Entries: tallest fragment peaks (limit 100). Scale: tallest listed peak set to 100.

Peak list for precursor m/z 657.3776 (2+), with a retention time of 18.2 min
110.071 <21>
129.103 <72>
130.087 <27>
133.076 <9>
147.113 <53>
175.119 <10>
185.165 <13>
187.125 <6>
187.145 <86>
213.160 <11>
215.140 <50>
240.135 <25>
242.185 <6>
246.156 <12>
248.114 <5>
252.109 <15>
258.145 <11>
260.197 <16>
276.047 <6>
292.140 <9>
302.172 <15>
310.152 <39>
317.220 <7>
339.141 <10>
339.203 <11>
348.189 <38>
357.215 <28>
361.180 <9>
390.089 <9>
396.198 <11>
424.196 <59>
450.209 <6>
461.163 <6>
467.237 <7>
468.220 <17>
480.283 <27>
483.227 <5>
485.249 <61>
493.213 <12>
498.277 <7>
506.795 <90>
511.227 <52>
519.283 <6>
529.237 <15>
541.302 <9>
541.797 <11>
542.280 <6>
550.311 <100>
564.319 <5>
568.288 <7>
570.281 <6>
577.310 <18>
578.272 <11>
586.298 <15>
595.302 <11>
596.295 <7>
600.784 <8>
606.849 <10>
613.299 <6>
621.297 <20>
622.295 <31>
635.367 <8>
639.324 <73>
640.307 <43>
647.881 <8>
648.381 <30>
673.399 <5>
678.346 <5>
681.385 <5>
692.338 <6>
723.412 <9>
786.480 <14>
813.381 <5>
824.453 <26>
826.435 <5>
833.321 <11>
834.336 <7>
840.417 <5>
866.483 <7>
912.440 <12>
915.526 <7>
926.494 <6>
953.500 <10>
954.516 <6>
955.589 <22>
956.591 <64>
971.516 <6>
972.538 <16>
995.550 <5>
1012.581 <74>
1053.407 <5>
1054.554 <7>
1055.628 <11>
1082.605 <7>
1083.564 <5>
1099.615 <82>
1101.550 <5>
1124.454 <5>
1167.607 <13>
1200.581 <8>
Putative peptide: TLSPELREQLK - firm
Elemental formula: C57H100N16O19 | Error: +4.2 ppm | Intensity explained: 39% | Cleavages seen: 9 of 10 | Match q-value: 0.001 | From protein: Large ribosomal subunit protein uL18 (rplR, A0A1M6G9C2) | Precursor neutral mass: 1312.741 Da | Specificity: one end was not made by the enzyme
Annotation:
mz,ion
550.311,y9^2
506.795,y8^2
187.145,a2
1099.615,y9
1012.581,y8
129.103,y1-18
147.113,y1
215.140,b2
130.087,y1-17
260.197,y2
302.172,b3
786.480,y6
541.797,y9-17^2
606.849,y10^2
541.302,y9-18^2
915.526,y7
498.277,y8-17^2
1054.554,b9
926.494,b8
242.185,y2-18
995.550,y8-17
673.399,y5

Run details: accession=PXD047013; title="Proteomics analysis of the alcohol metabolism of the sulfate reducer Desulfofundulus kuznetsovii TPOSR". The sample is from Desulfofundulus sp. TPOSR. Experimental condition: strain: TPOSR (DSM 110707); genome: GCF_011393055.1; material: cells; treatment: lactate (20 mM) as electron donor; time: mid-exponential phase. Proteolysis was carried out with trypsin. Instrument: Orbitrap Exploris 480; fragmentation: HCD.